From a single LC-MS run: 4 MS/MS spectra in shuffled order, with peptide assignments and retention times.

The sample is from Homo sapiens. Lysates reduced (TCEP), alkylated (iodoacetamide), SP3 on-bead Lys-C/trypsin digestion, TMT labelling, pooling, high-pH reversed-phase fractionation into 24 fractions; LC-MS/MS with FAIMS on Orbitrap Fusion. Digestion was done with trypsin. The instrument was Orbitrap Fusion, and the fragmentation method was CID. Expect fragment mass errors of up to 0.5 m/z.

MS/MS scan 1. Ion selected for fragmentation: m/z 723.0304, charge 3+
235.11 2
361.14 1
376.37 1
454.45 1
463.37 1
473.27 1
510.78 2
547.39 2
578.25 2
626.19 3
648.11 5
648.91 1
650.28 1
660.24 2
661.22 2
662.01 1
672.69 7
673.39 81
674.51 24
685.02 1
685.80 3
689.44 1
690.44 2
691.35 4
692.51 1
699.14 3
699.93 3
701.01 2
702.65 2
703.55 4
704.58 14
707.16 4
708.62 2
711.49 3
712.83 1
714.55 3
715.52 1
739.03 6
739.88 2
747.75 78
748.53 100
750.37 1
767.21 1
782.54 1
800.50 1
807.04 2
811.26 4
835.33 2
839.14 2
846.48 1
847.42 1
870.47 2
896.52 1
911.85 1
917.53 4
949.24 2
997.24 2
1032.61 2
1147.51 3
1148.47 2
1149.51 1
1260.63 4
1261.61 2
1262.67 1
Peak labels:
ion	m/z
y4	547.39
y7	917.53
y8	1032.61
y9	1147.51
y10	1260.63
y12^2	747.75
b5	673.39
b11^2	661.22
b16^2	997.24
y12-18^2	739.03
b5 13C	674.51
y9 13C	1148.47
y10 13C	1261.61
ID: (+229.16)-GSAIDPHLDDAWLWGER, confident, 99%
Elution time: 39.3 minutes

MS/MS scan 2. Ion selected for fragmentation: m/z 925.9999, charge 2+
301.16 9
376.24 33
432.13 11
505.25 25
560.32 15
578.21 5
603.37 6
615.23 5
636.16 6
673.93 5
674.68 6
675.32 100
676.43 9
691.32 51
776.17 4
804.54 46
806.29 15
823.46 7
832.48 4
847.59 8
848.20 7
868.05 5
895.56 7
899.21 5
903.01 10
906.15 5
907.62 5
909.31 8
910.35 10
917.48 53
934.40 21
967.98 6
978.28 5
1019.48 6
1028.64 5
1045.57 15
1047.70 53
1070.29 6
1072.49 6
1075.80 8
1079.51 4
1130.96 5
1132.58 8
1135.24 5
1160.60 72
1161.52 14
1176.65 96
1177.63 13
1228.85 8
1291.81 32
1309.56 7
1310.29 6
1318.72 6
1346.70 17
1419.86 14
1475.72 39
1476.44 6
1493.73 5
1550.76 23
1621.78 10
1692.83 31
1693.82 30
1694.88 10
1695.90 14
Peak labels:
ion	m/z
y1	376.24
y2	505.25
y3	691.32
y4	804.54
y6	1045.57
y7	1176.65
y8	1291.81
y9	1419.86
y10	1550.76
y10^2	776.17
b1	301.16
b2	432.13
b3	560.32
b4	675.32
b5	806.29
b6	934.40
b8	1160.60
b9	1346.70
b10	1475.72
y6-17	1028.64
a7	1019.48
a8	1132.58
a9	1318.72
b4 13C	676.43
b8 13C	1161.52
y7 13C	1177.63
ID: (+229.16)-AMQDMQLLWEK(+229.16), confident, 99%
Elution time: 45.5 minutes

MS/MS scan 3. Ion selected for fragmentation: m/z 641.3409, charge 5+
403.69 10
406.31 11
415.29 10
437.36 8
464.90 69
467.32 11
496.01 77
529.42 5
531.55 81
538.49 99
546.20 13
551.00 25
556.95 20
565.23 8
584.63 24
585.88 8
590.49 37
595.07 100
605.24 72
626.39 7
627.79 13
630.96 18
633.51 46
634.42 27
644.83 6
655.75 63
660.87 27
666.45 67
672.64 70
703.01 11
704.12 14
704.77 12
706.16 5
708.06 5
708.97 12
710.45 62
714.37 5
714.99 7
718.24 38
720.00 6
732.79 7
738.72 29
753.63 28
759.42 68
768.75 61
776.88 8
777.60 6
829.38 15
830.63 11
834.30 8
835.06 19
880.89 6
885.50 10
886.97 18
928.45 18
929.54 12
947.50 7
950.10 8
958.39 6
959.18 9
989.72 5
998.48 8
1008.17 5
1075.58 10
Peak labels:
ion	m/z
y7	777.60
y9^2	467.32
y10^2	496.01
y11^2	531.55
y14^2	720.00
y15^2	776.88
y16^2	834.30
y16^3	556.95
y17^3	590.49
y19^2	1008.17
y19^3	672.64
y20^3	710.45
b3	546.20
b5	714.37
b6	829.38
b7	928.45
b8	1075.58
b15^2	947.50
b4-17	626.39
y7-18 or y21^3	759.42
b7 13C	929.54
ID: (+229.16)-TNTPADVFIVFTDNETFAGGVHPAIALR, confident, 99%
Elution time: 64.3 minutes

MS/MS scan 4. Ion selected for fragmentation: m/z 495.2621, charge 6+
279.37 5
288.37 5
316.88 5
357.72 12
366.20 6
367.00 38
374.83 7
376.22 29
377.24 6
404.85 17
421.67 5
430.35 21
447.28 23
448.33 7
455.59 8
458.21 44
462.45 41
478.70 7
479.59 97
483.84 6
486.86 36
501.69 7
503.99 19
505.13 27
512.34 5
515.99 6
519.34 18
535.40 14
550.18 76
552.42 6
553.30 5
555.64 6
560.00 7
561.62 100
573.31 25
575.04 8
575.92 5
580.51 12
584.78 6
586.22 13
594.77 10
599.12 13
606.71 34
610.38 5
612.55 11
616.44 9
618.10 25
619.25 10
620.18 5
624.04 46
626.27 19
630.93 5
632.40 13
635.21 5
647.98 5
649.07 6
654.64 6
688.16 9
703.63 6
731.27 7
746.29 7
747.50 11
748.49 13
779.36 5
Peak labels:
ion	m/z
y1	376.22
y2	447.28
y4	632.40
y7^2	503.99
y8^2	561.62
b6^2	458.21
b8^2	550.18
b9^2	606.71
b10^2	688.16
y6^2 or y2-17	430.35
y1 13C	377.24
y2 13C	448.33
ID: (+229.16)-TSRPENAIIYNNNEDFQVGQAK(+229.16), confident, 99%
Elution time: 18.5 minutes